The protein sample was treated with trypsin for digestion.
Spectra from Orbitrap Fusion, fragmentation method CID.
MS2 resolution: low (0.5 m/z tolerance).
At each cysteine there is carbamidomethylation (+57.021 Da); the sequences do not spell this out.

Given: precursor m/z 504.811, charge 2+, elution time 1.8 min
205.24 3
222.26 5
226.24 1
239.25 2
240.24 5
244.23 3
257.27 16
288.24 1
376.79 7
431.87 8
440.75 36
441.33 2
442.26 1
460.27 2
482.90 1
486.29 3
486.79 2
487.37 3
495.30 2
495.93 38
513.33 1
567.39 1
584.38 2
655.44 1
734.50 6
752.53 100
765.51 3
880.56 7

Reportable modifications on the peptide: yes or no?
Negative.

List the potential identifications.
1) KKPAAAPTPK (prob. 99%)

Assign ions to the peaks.
y2-H2O+ = 226.24, b2-H2O+ = 239.25, b2-NH3+ = 240.24, y2+ = 244.23, b2+ = 257.27, y8++ = 376.79, y9++ = 440.75, y5-H2O+ = 495.30, precursor-H2O++ = 495.93, y8-H2O+ = 734.50, y8+ = 752.53, b8+ = 765.51, y9+ = 880.56

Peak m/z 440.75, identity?
At m/z 440.75 the ion is y9++, which denotes the last 9 residues (KPAAAPTPK), charge 2+.

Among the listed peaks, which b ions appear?
b2 and b8.

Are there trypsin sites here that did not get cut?
1, namely after K1.